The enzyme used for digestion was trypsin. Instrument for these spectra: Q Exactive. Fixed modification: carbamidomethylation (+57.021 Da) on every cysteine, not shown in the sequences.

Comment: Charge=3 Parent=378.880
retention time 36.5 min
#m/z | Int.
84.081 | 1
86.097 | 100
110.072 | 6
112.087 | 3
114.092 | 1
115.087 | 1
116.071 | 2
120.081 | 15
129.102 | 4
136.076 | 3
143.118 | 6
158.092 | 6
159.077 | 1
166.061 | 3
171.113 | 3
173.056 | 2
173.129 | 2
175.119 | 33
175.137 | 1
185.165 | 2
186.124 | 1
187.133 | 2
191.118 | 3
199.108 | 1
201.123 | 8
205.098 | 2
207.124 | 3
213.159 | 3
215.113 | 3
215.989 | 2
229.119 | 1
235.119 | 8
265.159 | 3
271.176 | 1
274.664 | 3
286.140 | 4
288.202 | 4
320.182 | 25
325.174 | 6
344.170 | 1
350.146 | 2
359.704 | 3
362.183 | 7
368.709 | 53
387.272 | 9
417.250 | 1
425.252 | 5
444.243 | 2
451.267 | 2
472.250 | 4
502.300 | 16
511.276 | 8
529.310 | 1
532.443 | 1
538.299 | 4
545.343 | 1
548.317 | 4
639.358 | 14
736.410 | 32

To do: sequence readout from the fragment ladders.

Precursor m/z 378.880, charge 3+, neutral mass 1133.618 Da.

y ladder as read from the C-terminus, with water plus a proton (19.018) as the base:
y1 175.119: +156.101 = R
y2 288.202: +113.083 = L/I
y3 387.272: +99.070 = V
y4 502.300: +115.028 = D
y5 639.358: +137.058 = H
y6 736.410: +97.052 = P
Subtracting the last y ion from MH+: 398.22 = residues not identified by this step

For the b series, read from the N-terminus and start from a proton (1.007):
b2 171.113: +170.106 = possibly A + V, or G + L/I (order not shown)
b3 286.140: +115.027 = D

Joining the ladders at b 286.140 and y 736.410: 113.08 = L/I

These singly charged ions give only part of the sequence: (170.106 Da)DLPHDVLR. Leu and Ile weigh the same, so both are written L.

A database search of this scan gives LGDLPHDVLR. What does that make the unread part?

LG weighs 170.106, for the gap of 170.106.
Peptide mass: 1133.619 Da (calculated).

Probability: 99%
Peak identities: 175.119 y1; 288.202 y2; 387.272 y3; 502.300 y4; 639.358 y5; 320.182 y5²⁺; 736.410 y6; 368.709 y6²⁺; 425.252 y7²⁺; 511.276 y9²⁺; 171.113 b2; 286.140 b3; 158.092 y1-NH3; 271.176 y2-NH3; 359.704 y6-H2O²⁺; 143.118 a2; 173.056 internal GD; 185.165 internal VL-CO; 201.123 internal DL-CO; 207.124 internal PH-CO; 213.159 internal VL; 229.119 internal DL; 235.119 internal PH; 350.146 internal PHD; 86.097 L/I immonium; 110.072 H immonium; 112.087 R-NH3 immonium